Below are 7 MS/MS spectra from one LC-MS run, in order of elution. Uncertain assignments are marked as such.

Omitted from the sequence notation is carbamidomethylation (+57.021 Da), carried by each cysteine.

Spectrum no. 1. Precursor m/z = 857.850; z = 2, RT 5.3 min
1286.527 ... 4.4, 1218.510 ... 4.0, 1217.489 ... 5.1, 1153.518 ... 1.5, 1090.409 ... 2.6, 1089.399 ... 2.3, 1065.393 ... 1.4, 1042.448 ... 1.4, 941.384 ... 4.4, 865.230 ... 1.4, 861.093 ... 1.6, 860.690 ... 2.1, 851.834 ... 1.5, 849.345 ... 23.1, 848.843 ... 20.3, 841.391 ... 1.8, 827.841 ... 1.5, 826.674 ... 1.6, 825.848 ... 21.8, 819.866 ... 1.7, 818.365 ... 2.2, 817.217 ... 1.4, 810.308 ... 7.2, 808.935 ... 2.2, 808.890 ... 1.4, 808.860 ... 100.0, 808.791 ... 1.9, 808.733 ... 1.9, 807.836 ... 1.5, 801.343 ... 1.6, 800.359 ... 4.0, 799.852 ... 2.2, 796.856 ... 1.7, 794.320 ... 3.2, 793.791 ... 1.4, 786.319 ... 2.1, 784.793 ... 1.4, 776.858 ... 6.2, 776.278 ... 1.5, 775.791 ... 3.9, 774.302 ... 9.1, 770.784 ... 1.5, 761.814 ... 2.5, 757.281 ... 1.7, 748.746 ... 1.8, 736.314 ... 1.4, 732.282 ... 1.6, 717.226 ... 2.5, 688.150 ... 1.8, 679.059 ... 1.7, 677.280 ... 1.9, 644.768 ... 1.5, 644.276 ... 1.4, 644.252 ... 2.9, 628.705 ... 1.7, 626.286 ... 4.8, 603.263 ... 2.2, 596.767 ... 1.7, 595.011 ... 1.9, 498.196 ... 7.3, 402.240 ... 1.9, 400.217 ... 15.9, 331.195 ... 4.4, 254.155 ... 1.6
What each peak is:
- y3 +PSK, 331.195
- y4 +S[+79.9663], 498.196
- y5 +K, 626.286
- y8 +GEE, 941.384
- b2 +RP, 254.155
- b6, 774.302
- b9 +GEE, 1089.399
- b10 +K, 1217.489
- b13++ +S[+79.9663]PS, 784.793
- y4-H3PO4, 400.217
- y13-H2O++, 770.784
- b6-NH3, 757.281
- b11-H3PO4, 1286.527
- b12-H2O++, 732.282
- b13-H2O++, 775.791
- b13-NH3++, 776.278
- precursor-H3PO4++, 808.860
- precursor-CH4SO++, 825.848
- precursor-H2O++, 848.843
- precursor-NH3++, 849.345
- b9 isotope, 1090.409
Potential peptides:
1. RPM[+15.9949]EEDGEEKS[+79.9663]PSK 0.90
Calculated monoisotopic mass: 1713.6917 Da
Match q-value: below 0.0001
Source protein: Interleukin enhancer-binding factor 3 (ILF3, Q12906)
Taxon: Homo sapiens
Observed mass: 1713.685 Da

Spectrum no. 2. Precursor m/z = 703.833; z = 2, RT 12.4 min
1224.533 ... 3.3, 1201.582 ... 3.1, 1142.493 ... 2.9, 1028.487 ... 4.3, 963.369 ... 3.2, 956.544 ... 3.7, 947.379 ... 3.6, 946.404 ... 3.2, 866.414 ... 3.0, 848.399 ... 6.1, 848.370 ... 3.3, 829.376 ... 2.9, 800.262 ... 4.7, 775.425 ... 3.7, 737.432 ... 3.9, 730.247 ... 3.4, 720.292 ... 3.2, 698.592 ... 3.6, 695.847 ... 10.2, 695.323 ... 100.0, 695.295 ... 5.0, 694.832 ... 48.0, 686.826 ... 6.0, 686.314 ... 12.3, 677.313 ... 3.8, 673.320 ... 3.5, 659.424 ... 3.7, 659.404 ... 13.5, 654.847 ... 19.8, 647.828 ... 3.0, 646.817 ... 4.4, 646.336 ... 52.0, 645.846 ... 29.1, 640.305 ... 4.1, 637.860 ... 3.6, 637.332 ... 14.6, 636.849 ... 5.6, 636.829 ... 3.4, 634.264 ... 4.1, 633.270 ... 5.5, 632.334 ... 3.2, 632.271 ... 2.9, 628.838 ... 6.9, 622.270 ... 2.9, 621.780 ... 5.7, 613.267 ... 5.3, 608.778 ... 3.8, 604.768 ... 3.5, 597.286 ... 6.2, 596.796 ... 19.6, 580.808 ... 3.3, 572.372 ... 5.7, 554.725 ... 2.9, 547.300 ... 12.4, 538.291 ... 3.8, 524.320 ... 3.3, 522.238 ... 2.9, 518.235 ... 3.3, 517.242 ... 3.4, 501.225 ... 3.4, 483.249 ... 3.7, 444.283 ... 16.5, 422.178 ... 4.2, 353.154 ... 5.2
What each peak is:
- y4, 444.283
- y5 +K, 572.372
- y6 +S, 659.404
- b3 +QSH, 353.154
- y9-H3PO4, 956.544
- y10-H3PO4++, 547.300
- b4-H3PO4, 422.178
- b6-H2O, 730.247
- b11-H2O++, 621.780
- b11-NH3++, 622.270
- precursor-H3PO4++, 654.847
- precursor-H2O++, 694.832
- precursor-NH3++, 695.323
Potential peptides:
1. QSHS[+79.9663]LDSKPTVK 0.98
Calculated monoisotopic mass: 1405.6603 Da
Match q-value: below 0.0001
Source protein: Rho GTPase-activating protein 31 (ARHGAP31, Q2M1Z3)
Taxon: Homo sapiens
Observed mass: 1405.651 Da

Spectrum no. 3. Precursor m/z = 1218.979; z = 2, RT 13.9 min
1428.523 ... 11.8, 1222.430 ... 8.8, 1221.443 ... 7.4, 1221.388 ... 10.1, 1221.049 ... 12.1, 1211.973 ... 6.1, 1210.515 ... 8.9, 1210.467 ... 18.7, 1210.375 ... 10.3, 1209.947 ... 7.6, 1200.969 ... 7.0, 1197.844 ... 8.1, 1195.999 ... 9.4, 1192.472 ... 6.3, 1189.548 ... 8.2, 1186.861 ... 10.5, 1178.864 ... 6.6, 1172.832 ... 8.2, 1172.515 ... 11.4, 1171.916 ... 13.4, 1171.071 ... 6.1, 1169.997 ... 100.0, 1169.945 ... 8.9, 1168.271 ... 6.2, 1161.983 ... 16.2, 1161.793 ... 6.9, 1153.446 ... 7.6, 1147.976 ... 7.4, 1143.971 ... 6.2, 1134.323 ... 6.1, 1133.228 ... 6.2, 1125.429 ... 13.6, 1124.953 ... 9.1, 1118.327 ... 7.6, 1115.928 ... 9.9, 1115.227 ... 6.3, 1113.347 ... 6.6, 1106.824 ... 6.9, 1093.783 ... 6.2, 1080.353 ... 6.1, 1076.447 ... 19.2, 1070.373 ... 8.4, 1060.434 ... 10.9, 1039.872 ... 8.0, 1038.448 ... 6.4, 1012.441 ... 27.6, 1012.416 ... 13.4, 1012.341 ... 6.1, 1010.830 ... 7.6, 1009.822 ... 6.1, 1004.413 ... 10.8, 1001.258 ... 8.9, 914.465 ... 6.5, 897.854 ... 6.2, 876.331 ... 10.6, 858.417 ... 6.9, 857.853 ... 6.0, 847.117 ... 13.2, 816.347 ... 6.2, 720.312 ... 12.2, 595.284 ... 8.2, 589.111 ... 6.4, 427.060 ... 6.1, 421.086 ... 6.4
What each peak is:
- y11, 1038.448
- y22++, 1124.953
- b9, 876.331
- b10 +K, 1004.413
- y22-H2O++, 1115.928
- precursor-H3PO4++, 1169.997
- precursor-NH3++, 1210.467
Potential peptides:
1. STPESGDSDKES[+79.9663]VGSSSTSNEGGR 0.50
Observed mass: 2435.943 Da

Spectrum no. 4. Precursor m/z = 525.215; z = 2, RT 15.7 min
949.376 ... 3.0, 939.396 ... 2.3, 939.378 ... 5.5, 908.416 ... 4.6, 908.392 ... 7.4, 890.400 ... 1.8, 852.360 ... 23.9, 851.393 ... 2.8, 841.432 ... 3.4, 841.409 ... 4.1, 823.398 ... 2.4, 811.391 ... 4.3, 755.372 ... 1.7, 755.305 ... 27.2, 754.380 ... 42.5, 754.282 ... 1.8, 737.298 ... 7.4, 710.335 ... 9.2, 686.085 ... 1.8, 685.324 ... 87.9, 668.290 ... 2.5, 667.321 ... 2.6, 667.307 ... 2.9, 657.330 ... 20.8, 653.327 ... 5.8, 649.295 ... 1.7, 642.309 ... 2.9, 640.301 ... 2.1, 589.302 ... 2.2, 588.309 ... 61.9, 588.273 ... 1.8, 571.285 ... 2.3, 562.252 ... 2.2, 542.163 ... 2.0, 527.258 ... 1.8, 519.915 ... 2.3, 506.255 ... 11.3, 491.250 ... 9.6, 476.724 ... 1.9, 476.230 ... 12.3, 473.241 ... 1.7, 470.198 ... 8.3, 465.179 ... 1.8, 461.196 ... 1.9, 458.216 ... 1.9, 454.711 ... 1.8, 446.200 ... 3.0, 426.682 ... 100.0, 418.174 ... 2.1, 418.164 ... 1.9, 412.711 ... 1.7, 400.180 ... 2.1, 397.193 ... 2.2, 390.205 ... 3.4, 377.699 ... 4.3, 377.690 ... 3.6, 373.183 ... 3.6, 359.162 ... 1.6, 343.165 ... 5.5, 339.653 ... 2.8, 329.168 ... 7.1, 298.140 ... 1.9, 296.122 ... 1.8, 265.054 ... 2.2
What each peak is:
- y5, 506.255
- y6 +F, 653.327
- y7 +G, 710.335
- y8 +T, 811.391
- y8-H2O++, 397.193
- b5-H3PO4, 446.200
- precursor-H3PO4++, 476.230
Potential peptides:
1. AS[+79.9663]TGFGSNTK 0.85
Calculated monoisotopic mass: 1048.4227 Da
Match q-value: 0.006
Source protein: Claudin-18 (CLDN18, P56856)
Taxon: Homo sapiens
Observed mass: 1048.415 Da

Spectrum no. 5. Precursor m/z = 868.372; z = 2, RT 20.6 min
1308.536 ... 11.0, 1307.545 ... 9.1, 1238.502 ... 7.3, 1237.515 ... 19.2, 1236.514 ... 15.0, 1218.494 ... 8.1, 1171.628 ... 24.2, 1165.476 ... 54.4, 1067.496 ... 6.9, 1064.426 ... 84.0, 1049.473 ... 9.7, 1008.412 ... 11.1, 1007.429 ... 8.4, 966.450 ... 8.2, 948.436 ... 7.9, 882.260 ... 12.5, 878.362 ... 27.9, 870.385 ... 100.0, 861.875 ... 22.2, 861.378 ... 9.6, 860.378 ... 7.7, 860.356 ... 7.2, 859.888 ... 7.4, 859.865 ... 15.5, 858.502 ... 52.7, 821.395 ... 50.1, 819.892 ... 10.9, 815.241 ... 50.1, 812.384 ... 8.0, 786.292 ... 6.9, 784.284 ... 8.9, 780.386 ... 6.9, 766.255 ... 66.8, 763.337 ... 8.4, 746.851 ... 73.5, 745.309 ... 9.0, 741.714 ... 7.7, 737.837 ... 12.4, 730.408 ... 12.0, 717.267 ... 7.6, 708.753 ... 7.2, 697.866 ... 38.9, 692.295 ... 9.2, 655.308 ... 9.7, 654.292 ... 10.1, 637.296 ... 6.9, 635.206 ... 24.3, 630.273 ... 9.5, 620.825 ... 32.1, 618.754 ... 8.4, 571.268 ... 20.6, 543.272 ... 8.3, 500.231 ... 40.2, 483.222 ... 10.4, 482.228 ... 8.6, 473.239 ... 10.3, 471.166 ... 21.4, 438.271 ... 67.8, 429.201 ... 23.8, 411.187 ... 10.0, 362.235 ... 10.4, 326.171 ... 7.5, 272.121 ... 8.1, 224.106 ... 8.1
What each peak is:
- y4, 438.271
- y6 +SS[+79.9663], 692.295
- y7 +A, 763.337
- y8 +D, 878.362
- y10 +GE, 1064.426
- y11 +T, 1165.476
- y12 +A, 1236.514
- y12++, 618.754
- y13 +A, 1307.545
- b4, 429.201
- b5 +A, 500.231
- b6 +A, 571.268
- y8-H3PO4, 780.386
- y8-H2O, 860.356
- y10-H3PO4, 966.450
- y11-H3PO4, 1067.496
- y12-H2O, 1218.494
- y15-H2O++, 745.309
- b4-H2O, 411.187
- b5-H2O, 482.228
- a6, 543.272
- precursor-NH3++, 859.865
- AEA internal, 272.121
- y12 isotope, 1237.515
Potential peptides:
1. EVAEAATGEDASS[+79.9663]PPPK 0.80
2. EVAEAATGEDAS[+79.9663]SPPPK 0.20
Same sequence; the site is what is uncertain.
Source protein: Synaptic vesicle membrane protein VAT-1 homolog (VAT1, Q99536)
Taxon: Homo sapiens
Observed mass: 1734.729 Da

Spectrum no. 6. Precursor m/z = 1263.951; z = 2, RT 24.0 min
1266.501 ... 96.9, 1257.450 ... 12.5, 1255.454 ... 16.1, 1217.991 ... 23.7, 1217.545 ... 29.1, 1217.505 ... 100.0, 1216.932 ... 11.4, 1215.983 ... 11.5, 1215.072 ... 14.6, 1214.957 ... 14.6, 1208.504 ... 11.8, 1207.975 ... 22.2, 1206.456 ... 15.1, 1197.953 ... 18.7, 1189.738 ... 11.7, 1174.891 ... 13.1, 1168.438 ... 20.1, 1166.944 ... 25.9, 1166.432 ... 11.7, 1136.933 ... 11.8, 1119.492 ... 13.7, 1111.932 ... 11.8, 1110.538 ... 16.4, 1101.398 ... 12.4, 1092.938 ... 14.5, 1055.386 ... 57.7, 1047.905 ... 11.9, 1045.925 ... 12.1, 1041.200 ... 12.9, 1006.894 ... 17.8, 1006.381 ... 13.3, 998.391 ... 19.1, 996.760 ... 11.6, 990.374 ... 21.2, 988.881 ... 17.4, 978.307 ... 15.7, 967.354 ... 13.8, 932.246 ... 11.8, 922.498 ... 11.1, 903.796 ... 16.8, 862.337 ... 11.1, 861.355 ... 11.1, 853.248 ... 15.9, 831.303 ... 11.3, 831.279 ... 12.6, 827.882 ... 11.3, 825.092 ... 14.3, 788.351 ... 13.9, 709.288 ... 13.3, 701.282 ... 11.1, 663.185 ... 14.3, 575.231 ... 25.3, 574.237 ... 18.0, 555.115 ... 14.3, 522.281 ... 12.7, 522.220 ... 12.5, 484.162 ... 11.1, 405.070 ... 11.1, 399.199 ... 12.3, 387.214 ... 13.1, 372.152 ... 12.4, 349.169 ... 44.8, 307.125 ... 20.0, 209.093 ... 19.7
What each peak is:
- y3 +SDK, 349.169
- y8, 967.354
- y18++, 1055.386
- y21++ +SSQ, 1206.456
- b8, 861.355
- b9 +E, 990.374
- y18-H3PO4++, 1006.381
- y21-NH3++, 1197.953
- b10-NH3, 1101.398
- precursor-H3PO4++, 1214.957
- precursor-NH3++, 1255.454
Potential peptides:
1. DSSQPSCVEQSTSS[+79.9663]DENEMSDK 0.30
2. DSSQPSCVEQS[+79.9663]TSSDENEMSDK 0.20
3. DSSQPSCVEQSTS[+79.9663]SDENEMSDK 0.20
4. DSSQPSCVEQST[+79.9663]SSDENEMSDK 0.15
Same sequence; the site is what is uncertain.
Source protein: Tyrosine-protein phosphatase non-receptor type 13 (PTPN13, Q12923)
Taxon: Homo sapiens
Observed mass: 2525.887 Da

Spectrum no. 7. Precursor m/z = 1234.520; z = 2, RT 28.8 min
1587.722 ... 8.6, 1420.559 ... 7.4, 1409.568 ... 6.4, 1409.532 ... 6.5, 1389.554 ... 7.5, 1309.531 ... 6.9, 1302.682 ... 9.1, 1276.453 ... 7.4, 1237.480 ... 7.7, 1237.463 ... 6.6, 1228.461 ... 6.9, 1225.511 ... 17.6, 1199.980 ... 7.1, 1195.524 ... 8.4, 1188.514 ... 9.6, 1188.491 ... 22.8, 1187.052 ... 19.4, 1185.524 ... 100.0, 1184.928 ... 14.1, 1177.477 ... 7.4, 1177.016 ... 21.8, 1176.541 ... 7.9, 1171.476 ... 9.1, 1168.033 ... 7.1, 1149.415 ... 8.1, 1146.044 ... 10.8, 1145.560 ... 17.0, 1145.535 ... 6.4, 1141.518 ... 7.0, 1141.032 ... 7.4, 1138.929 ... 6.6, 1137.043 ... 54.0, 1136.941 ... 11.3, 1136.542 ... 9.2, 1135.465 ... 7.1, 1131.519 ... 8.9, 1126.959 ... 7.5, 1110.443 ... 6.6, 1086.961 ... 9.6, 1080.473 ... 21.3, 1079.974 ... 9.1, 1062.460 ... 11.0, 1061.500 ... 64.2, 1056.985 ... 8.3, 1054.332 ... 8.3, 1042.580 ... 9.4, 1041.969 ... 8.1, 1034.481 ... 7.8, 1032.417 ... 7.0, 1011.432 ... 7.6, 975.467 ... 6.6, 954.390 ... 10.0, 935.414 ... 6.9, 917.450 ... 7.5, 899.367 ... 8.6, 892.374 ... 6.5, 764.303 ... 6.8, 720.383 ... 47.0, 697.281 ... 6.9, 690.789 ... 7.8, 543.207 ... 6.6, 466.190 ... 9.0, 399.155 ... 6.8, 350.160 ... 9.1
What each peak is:
- y7, 720.383
- y10 +PED, 1061.500
- y12 +KI, 1302.682
- y18-H2O++, 1056.985
- b10-H2O, 1276.453
- b11-H2O, 1389.554
- b18-H3PO4++, 1011.432
- precursor-H3PO4++, 1185.524
- precursor-H2O++, 1225.511
Potential peptides:
1. LS[+79.9663]GRS[+79.9663]CSEEKIPEDGSLNTTK 0.25
2. LS[+79.9663]GRSCS[+79.9663]EEKIPEDGSLNTTK 0.15
3. LSGRS[+79.9663]CS[+79.9663]EEKIPEDGSLNTTK 0.15
Same sequence; the site is what is uncertain.
Observed mass: 2467.025 Da

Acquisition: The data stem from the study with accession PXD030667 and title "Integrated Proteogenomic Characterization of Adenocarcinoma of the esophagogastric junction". Sample source (organism): Homo sapiens. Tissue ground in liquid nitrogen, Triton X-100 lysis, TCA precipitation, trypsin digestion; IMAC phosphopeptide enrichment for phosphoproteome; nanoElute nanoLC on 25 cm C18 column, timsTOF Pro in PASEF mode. The protein sample was treated with trypsin for digestion.